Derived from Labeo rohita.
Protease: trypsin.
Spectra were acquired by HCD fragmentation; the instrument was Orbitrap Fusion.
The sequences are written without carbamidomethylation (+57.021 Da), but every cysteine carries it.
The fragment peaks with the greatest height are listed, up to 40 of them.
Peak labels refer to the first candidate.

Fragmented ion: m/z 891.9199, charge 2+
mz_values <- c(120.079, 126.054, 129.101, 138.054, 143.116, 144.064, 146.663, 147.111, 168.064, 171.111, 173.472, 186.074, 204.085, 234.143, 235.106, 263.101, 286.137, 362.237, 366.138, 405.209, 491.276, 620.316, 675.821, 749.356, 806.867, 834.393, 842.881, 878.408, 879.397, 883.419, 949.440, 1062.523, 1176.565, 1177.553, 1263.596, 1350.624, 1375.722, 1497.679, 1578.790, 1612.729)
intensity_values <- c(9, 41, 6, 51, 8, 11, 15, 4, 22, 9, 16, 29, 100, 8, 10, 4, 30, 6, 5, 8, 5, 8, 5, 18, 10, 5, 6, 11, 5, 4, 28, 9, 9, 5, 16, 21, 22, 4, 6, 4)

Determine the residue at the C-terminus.
It is lysine (K).

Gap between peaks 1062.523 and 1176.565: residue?
Delta = 114.042; match: asparagine (N) (residue mass 114.043).

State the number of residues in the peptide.
The peptide is 16 residues long.

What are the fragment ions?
{"147.111": "y(1)", "234.143": "y(2)", "362.237": "y(3)", "491.276": "y(4)", "620.316": "y(5)", "749.356": "y(6)", "878.408": "y(7)", "949.440": "y(8)", "1062.523": "y(9)", "1176.565": "y(10)", "1263.596": "y(11)", "1350.624": "y(12)", "675.821": "y(12)++", "1497.679": "y(13)", "1612.729": "y(14)", "806.867": "y(14)++", "171.111": "b(2)", "286.137": "b(3)", "834.393": "b(8)", "129.101": "y(1)-H2O", "143.116": "a(2)", "120.079": "imm. F"}

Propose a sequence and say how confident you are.
VADFSSNLAEEEEKSK
Posterior probability: 0.99

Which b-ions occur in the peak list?
b2, b3 and b8.

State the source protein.
Myosin-11-like isoform X1 (ROHU_015601, A0A498NNZ3), residues 884 to 899.

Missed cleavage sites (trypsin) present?
1, on the C-terminal side of K14.